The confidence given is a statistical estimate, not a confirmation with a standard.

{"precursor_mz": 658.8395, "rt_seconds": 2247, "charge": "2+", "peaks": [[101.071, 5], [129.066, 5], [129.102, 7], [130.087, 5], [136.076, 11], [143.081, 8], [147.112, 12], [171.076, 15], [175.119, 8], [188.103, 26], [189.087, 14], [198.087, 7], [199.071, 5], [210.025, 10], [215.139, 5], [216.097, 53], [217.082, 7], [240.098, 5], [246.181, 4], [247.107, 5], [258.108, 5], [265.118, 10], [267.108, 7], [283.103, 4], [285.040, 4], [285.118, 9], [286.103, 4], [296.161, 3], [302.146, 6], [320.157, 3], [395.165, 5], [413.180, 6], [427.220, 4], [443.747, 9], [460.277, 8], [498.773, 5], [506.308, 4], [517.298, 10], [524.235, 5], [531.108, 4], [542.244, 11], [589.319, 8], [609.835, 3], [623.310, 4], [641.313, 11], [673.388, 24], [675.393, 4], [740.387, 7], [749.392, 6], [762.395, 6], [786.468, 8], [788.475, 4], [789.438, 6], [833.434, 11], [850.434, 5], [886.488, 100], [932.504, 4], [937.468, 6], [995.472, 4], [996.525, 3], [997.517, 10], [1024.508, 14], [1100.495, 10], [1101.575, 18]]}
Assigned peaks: 101.07 is Imm-Q; 129.10 is y1-H2O; 130.09 is y1-NH3; 147.11 is y1; 171.08 is int(TS-H2O); 188.10 is a2; 189.09 is int(TS); 198.09 is b2-H2O; 199.07 is b2-NH3; 216.10 is b2; 246.18 is y2; 285.12 is b3-H2O; 286.10 is b3-NH3; 413.18 is b4-H2O; 427.22 is int(PSIE); 443.75 is y8²⁺; 460.28 is y4; 498.77 is y9-H2O²⁺; 542.24 is int(PSIED); 589.32 is y5; 641.31 is int(PSIEDV); 789.44 is y7; 886.49 is y8; 996.53 is y9-H2O; 997.52 is y9-NH3; 1101.58 is y10
Candidate: NTSQPSIEDVVK
Reliability: 99%
Close rivals: none
Mods: none
Formula: C55H93N15O22
Theoretical neutral mass: 1315.6620 Da
Precursor mass error: +1.9 ppm
Species: Sordaria macrospora

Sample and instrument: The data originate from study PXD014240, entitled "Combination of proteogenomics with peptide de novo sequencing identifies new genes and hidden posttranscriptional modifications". The sample derives from Sordaria macrospora. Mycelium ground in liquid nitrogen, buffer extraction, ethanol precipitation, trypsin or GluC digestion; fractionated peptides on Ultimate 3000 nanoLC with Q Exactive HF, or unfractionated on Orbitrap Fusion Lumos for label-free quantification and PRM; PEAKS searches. Recorded for this sample: strain: R19027 (wild type); genotype: wild type; genome: PRJNA391581; material: mycelium; time: 7 days; medium: BMM liquid medium; method: trypsin digestion, pH 8. For digestion, trypsin was used.